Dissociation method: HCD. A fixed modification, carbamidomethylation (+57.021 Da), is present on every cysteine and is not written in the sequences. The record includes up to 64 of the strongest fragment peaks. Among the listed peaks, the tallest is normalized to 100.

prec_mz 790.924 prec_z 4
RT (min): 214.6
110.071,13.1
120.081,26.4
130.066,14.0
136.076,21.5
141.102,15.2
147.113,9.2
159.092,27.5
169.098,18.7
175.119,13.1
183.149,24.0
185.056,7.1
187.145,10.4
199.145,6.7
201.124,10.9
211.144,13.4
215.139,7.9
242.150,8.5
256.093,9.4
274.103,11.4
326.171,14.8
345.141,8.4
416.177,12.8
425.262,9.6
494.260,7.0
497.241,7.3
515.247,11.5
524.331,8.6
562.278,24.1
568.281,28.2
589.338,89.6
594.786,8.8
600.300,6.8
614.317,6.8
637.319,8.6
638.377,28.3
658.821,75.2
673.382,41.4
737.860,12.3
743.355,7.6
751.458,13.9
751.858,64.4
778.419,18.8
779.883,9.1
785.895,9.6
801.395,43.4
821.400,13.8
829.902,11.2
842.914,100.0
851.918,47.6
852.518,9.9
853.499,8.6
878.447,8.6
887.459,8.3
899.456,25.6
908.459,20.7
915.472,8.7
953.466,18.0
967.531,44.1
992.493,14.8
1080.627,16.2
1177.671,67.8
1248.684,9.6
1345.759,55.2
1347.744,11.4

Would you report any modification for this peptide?
Yes. To be listed: carbamylation on the N-terminus.

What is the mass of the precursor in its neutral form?
3159.667 Da, which is the difference m/z − 1.00728 multiplied by 4.

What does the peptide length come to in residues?
A total of 28 residues.

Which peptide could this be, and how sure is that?
(carb)-APREPAIHSEGQWVTLPAPLDTINVHLR 99%

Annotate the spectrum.
175.119 y1, 425.262 y3, 524.331 y4, 638.377 y5, 751.458 y6, 967.531 y8, 1080.627 y9, 1177.671 y10, 589.338 y10²⁺, 1345.759 y12, 673.382 y12²⁺, 497.241 b4, 778.419 b7, 915.472 b8, 594.786 b11²⁺, 658.821 b12²⁺, 751.858 b13²⁺, 801.395 b14²⁺, 851.918 b15²⁺, 568.281 b15³⁺, 908.459 b16²⁺, 743.355 b13-NH3²⁺, 842.914 b15-H2O²⁺, 899.456 b16-H2O²⁺, 141.102 PA-CO internal, 169.098 PA internal, 183.149 LP-CO internal, 187.145 TL-CO internal, 201.124 VT internal, 211.144 LP internal, 215.139 TL internal, 256.093 SEG-H2O internal, 274.103 SEG internal, 326.171 PLD internal, 494.260 PAPLD internal, 110.071 Imm-H, 159.092 Imm-W

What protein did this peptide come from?
Lysosomal alpha-glucosidase (GAA, P10253), residues 792 to 819.

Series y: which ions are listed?
y1, y3, y4, y5, y6, y8, y9, y10 and y12.